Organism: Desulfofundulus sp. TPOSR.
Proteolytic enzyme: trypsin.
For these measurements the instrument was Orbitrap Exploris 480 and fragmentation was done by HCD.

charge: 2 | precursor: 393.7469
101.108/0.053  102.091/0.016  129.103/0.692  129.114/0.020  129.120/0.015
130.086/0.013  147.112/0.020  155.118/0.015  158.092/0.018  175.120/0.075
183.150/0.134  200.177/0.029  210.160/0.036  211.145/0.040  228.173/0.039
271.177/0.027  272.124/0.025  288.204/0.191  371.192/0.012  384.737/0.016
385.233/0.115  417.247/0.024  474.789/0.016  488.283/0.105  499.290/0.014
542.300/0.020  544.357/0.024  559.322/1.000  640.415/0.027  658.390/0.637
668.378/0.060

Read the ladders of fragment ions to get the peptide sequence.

Precursor m/z 393.7469 at 2+ works out to 785.479 Da neutral mass.

The y series goes from the C-terminus, and its starting value is water plus a proton (19.018):
y1 175.120: +156.102 = R
y2 288.204: +113.084 = L/I
y3 417.247: +129.043 = E
y4 488.283: +71.036 = A
y5 559.322: +71.039 = A
y6 658.390: +99.068 = V
From the last y ion up to MH+: 128.10 = K

The b series goes from the N-terminus, and its starting value is a proton (1.007):
b2 228.173: +227.166 = a gap consistent with K + V
b? 499.290: +271.117 = a gap consistent with C(+71.04) + P, or D + R
From the last b ion to the whole peptide (MH+, less water): 269.19 = a gap consistent with L/I + R

The matching sequence is KVAAEIR, which has a calculated mass of 785.476 Da. The masses do not tell L from I, so that choice is not read from the ladders.

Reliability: secure, 99%
Peaks accounted for: 101.108: a1, 129.114: imm R, 158.092: y1-NH3, 175.120: y1, 200.177: a2, 210.160: b2-H2O, 211.145: b2-NH3, 228.173: b2, 271.177: y2-NH3, 272.124: internal AAE, 288.204: y2, 371.192: internal VAAE, 385.233: precursor-NH3++, 417.247: y3, 488.283: y4, 499.290: b5, 542.300: y5-NH3, 559.322: y5, 658.390: y6